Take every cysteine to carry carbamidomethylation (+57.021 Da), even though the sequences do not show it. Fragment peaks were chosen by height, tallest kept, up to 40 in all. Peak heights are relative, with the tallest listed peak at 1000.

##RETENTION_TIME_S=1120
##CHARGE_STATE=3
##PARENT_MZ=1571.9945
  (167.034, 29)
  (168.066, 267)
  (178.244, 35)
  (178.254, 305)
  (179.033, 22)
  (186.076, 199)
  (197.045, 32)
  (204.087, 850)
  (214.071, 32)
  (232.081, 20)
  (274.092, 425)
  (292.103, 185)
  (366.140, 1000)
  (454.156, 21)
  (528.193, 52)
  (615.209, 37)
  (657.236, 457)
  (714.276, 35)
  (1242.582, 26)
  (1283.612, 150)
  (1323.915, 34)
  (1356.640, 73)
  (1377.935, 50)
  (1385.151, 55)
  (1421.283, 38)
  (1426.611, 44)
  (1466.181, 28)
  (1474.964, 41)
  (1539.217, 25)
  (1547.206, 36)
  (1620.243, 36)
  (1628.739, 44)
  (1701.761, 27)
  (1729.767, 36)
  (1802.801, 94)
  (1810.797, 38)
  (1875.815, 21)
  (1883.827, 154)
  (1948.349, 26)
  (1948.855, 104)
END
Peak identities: none made
Rank 1: no reliable match
Precursor neutral mass: 4712.962 Da

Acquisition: This sample is of Homo sapiens origin. Plasma IgG purified, heat-denatured, reduced (DTT), alkylated (IAA), trypsin-digested by filter-aided digestion without glycopeptide enrichment; nanoLC-MS/MS on Orbitrap Fusion Lumos with EThcD-sceHCD, EThcD or sceHCD fragmentation. For digestion, trypsin was used. MS/MS on Orbitrap Fusion Lumos, fragmentation by HCD.